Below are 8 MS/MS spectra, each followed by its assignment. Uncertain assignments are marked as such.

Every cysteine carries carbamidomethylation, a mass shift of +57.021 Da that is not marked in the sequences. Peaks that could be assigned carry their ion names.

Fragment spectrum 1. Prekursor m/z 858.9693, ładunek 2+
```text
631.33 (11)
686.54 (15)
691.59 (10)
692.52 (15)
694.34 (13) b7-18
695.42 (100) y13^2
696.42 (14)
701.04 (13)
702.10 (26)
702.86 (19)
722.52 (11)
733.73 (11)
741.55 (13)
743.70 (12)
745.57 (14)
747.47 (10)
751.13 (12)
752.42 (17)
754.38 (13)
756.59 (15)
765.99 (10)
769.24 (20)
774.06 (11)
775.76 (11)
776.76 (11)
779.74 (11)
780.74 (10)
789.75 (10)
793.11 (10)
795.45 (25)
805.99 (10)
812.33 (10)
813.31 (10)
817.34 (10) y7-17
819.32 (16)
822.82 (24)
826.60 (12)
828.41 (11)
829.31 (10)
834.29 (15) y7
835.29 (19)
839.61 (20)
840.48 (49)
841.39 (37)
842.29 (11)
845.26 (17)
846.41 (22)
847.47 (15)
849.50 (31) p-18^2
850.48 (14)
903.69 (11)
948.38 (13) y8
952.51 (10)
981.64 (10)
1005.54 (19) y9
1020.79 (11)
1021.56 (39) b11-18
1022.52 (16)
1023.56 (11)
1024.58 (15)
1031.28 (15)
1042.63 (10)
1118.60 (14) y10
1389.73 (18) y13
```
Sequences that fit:
  LTIPSSIGNGVEFLNR [0.75]
  something else [0.25]

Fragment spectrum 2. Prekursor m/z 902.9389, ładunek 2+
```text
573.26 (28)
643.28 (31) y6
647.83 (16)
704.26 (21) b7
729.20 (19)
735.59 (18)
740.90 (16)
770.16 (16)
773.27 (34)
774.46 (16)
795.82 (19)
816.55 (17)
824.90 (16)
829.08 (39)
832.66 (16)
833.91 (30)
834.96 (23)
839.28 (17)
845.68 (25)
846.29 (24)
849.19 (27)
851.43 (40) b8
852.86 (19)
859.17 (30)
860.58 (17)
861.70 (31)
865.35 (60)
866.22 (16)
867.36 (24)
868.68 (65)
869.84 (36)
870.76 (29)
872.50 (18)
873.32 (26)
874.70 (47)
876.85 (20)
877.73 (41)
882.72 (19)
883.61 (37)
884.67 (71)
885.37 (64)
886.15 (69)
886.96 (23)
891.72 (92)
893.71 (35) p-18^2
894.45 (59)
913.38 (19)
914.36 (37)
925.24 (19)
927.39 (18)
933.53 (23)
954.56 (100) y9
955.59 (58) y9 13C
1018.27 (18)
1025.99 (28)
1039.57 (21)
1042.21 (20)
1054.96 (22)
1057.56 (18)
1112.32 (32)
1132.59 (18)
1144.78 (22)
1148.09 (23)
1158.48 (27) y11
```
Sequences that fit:
  LESTSEGFPTLAADNPR [0.40]
  something else [0.60]

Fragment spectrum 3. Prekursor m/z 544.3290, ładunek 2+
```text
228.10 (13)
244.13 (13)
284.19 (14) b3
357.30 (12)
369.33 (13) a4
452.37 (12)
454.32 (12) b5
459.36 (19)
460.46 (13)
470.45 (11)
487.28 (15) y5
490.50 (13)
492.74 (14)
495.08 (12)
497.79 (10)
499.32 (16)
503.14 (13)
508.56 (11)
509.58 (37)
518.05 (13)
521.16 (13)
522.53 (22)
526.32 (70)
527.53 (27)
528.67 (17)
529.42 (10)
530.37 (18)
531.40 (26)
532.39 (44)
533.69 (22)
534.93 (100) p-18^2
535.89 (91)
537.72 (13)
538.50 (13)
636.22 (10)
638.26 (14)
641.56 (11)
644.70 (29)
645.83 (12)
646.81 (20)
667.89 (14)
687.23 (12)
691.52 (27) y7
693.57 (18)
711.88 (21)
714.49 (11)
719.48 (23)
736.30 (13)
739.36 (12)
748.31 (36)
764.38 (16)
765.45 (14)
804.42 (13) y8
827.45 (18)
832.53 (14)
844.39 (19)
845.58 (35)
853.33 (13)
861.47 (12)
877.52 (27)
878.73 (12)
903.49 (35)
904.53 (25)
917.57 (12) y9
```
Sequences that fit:
  VALIGFPSVGK [0.60]
  something else [0.40]

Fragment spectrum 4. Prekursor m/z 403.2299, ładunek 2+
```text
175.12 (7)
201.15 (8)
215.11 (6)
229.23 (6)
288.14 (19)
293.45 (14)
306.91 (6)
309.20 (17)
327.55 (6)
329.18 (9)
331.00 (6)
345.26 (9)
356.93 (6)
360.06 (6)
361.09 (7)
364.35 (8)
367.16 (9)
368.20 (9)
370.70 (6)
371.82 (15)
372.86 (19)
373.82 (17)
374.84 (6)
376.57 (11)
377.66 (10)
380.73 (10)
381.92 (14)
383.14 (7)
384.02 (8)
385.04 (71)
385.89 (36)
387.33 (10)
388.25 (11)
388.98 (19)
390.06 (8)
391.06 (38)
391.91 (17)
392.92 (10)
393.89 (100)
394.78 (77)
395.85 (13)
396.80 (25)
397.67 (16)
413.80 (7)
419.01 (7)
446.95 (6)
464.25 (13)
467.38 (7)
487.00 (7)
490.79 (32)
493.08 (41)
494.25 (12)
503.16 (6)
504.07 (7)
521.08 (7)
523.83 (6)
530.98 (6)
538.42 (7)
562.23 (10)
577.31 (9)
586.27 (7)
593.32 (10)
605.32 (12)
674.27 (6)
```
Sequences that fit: no peptide assigned

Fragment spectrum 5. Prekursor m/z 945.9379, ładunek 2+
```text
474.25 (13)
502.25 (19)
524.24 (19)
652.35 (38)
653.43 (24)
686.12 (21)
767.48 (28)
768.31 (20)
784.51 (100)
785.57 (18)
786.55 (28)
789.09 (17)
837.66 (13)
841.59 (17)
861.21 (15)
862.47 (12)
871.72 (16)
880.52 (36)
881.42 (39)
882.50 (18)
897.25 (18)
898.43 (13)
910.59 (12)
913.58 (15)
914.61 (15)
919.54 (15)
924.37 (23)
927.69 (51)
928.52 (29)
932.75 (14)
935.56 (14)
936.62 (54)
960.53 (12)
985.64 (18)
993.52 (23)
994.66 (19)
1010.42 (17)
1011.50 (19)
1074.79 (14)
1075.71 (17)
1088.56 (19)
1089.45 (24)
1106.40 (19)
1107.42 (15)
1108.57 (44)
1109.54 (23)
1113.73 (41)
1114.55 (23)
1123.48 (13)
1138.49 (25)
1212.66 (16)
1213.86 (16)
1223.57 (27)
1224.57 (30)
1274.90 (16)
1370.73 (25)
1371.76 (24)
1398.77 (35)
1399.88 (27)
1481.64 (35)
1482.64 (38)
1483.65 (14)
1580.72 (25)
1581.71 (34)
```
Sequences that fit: no confident match

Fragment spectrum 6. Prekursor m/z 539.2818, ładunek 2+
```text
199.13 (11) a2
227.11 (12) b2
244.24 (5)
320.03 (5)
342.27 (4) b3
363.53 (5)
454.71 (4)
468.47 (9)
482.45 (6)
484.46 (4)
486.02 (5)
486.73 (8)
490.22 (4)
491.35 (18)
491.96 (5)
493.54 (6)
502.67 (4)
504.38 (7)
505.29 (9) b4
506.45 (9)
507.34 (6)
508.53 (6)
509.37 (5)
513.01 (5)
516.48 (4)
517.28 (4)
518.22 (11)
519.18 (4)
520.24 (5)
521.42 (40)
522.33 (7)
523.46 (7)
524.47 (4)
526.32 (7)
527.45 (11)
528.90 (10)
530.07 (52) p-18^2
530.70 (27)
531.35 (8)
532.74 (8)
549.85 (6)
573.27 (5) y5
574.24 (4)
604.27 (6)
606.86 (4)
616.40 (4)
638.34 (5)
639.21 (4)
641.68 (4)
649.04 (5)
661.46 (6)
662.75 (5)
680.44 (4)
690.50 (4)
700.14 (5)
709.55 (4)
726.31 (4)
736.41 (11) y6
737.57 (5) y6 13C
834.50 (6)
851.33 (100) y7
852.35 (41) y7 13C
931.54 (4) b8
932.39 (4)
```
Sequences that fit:
  IIDYSNPQK [0.80]
  something else [0.20]

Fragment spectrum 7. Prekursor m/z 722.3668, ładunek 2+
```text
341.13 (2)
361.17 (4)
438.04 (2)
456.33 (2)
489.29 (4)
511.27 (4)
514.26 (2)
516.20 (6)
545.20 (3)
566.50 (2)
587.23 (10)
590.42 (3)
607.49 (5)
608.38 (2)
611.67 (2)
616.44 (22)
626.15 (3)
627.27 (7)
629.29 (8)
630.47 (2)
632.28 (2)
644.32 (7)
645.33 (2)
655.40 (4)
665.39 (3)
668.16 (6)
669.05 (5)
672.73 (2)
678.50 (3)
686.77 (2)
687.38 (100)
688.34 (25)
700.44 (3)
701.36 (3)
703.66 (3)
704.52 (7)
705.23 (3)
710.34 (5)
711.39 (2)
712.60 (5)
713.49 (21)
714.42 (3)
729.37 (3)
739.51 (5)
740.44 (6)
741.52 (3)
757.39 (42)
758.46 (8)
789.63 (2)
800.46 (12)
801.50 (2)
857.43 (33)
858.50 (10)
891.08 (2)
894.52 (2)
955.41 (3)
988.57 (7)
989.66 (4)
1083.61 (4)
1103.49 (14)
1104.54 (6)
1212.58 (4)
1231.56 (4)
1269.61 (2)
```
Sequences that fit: unassigned

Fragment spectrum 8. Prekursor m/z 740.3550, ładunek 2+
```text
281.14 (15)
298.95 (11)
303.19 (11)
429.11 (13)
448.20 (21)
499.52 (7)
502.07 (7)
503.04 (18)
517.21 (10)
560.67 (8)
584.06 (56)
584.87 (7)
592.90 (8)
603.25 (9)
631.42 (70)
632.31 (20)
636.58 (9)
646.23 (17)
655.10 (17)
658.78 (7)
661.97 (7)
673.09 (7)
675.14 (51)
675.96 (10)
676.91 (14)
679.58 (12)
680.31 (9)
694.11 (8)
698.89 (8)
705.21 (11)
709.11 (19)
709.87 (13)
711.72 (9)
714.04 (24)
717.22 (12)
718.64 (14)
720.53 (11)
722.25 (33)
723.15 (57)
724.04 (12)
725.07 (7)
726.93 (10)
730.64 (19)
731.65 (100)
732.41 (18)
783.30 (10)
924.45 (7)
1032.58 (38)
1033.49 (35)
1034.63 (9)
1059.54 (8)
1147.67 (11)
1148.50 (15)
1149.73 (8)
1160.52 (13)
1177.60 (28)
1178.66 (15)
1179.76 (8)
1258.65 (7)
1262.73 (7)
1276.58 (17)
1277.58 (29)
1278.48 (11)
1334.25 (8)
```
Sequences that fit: unknown

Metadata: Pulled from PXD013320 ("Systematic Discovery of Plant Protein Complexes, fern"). Sample origin: Ceratopteris richardii. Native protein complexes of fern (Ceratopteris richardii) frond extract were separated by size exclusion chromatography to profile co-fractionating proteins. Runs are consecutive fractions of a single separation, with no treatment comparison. The digesting enzyme was trypsin. Which instrument? Orbitrap Fusion. The fragment scans are low resolution (about ±0.5 m/z).